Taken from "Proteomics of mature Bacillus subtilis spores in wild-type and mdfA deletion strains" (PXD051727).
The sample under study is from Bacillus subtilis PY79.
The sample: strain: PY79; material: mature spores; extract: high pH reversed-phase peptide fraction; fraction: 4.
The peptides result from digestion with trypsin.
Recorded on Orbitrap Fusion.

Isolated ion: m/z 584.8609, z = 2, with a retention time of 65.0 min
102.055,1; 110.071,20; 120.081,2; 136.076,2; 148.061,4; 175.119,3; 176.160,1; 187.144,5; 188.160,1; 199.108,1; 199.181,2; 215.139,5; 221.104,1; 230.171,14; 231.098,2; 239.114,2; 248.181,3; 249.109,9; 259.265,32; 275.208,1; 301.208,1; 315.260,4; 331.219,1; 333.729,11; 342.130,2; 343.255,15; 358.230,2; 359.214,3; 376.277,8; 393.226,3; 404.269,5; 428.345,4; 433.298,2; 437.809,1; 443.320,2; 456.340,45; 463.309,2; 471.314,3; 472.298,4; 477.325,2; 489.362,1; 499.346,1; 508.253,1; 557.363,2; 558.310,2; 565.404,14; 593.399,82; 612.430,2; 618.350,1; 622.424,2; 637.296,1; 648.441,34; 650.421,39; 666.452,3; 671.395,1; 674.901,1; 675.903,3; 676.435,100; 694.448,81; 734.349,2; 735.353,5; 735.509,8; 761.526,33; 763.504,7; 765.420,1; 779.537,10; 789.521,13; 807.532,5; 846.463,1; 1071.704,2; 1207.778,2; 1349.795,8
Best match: (tmt)-LIHTLITE 99%
Formula: C51[13C]4H94N11[15N]O15 | Share of listed intensity explained: 64% | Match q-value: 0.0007 | Source protein: Pyrimidine-nucleoside phosphorylase (pdp, P39142) | Residues: 426-433 | Organism: Bacillus subtilis
Interpreted peaks:
676.44 b4-H2O
593.40 b3
694.45 b4
456.34 b2
110.07 immonium H
343.26 b1
230.17 whole tag
565.40 a3
789.52 b5-H2O
779.54 a5
249.11 y2
404.27 b5^2
807.53 b5
187.14 internal TL-CO
215.14 internal TL
428.35 a2
315.26 a1
148.06 y1
666.45 a4
231.10 y2-H2O
558.31 y5-H2O
239.11 internal HT
221.10 internal HT-H2O
102.06 immonium E